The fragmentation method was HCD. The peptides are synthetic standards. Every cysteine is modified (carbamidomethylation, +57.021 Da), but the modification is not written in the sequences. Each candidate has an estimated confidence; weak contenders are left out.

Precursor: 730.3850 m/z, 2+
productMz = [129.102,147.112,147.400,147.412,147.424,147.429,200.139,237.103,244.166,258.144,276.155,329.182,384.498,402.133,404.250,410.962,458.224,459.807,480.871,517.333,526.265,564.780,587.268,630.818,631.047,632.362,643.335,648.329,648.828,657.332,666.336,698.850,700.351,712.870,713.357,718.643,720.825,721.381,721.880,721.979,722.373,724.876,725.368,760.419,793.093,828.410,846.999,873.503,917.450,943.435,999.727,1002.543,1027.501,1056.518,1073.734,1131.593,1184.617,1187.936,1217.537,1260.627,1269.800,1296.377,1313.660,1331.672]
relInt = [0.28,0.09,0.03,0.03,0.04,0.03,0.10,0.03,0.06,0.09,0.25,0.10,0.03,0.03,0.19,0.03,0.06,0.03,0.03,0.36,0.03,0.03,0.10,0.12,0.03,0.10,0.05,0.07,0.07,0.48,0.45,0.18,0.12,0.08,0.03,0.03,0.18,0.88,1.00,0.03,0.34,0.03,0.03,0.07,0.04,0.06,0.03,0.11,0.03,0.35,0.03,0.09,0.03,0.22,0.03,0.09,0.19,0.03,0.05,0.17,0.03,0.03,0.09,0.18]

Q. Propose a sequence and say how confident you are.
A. KAEEELQDIKEK - confident

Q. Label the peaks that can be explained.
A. 147.112 is y1, 276.155 is y2, 404.250 is y3, 517.333 is y4, 632.362 is y5, 760.419 is y6, 873.503 is y7, 1002.543 is y8, 1131.593 is y9, 1260.627 is y10, 630.818 is y10²⁺, 1331.672 is y11, 666.336 is y11²⁺, 200.139 is b2, 329.182 is b3, 458.224 is b4, 587.268 is b5, 700.351 is b6, 828.410 is b7, 943.435 is b8, 1056.518 is b9, 1184.617 is b10, 1313.660 is b11, 657.332 is b11²⁺, 129.102 is y1-H2O, 258.144 is y2-H2O, 648.329 is b11-H2O²⁺, 721.381 is prec-H2O²⁺, 648.828 is b11-H2O²⁺ isotope, 721.880 is prec-H2O²⁺ isotope

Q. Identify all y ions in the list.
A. y1, y2, y3, y4, y5, y6, y7, y8, y9, y10 and y11.

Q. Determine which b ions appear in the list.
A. b2, b3, b4, b5, b6, b7, b8, b9, b10 and b11.